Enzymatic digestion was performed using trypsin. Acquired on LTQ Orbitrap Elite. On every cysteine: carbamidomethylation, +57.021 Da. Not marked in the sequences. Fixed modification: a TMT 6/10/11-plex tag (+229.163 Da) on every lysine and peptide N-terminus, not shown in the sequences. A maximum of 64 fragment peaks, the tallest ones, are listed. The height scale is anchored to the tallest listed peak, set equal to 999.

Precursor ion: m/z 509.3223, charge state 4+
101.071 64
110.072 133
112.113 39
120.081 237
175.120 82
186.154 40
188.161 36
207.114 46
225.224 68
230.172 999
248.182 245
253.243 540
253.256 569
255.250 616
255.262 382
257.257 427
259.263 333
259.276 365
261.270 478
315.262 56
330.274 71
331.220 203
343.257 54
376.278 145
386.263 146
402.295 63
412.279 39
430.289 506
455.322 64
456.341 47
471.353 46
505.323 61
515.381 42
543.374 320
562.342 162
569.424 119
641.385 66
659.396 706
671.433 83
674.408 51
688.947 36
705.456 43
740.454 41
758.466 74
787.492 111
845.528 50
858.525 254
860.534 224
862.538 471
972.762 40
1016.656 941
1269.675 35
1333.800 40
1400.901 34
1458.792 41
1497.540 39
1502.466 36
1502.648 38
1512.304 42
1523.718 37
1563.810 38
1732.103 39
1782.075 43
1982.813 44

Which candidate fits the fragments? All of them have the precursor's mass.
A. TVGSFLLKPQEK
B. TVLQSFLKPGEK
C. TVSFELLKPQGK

B - TVLQSFLKPGEK.

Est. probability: 0.99
Peak annotations: 376.278 [y1] | 505.323 [y2] | 562.342 [y3] | 659.396 [y4] | 1016.656 [y5] | 331.220 [b1] | 430.289 [b2] | 543.374 [b3] | 671.433 [b4] | 758.466 [b5] | 641.385 [y4-H2O] | 412.279 [b2-H2O] | 740.454 [b5-H2O] | 402.295 [a2] | 515.381 [a3] | 705.456 [int(SFLK)] | 101.071 [immonium Q] | 120.081 [immonium F] | 230.172 [cleaved tag]